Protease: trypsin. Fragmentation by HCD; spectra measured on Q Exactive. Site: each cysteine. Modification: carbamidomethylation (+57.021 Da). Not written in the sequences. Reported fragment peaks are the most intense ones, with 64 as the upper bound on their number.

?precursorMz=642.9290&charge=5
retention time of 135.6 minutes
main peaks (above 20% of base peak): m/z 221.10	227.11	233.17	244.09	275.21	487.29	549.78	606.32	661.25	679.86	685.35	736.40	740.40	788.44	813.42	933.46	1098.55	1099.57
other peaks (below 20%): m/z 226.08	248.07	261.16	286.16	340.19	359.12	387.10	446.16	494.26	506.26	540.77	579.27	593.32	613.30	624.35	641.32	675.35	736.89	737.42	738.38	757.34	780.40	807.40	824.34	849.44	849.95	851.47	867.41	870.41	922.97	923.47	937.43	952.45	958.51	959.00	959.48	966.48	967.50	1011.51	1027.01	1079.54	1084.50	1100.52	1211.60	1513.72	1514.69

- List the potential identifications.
  NEDSQSIVWVHAFPELFLSCLNHPDKK
ID confidence: very high, 99%
Close rivals: none

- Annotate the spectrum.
  b2-H2O 226.08 | internal-LF-CO 233.17 | b2 244.09 | internal-SC 248.07 | internal-LF 261.16 | y2 275.21 | internal-VW 286.16 | internal-PEL 340.19 | b3 359.12 | b4 446.16 | y4 487.29 | y8++ 506.26 | y9-H2O++ 540.77 | y9++ 549.78 | y10++ 606.32 | y5 624.35 | b6 661.25 | y11++ 679.86 | y12++ 736.40 | y6 738.38 | b13++ 757.34 | y14++ 849.44 | y14++ 13C 849.95 | y7 851.47 | b15++ 870.41 | y15++ 922.97 | y15++ 13C 923.47 | y16++ 958.51 | y8 1011.51 | y17++ 1027.01 | y9 1098.55 | y10 1211.60 | b13 1513.72

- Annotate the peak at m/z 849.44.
  Ion: y14++. m/z: 849.44. Corresponds to the last 14 residues (PELFLSCLNHPDKK), charge 2+.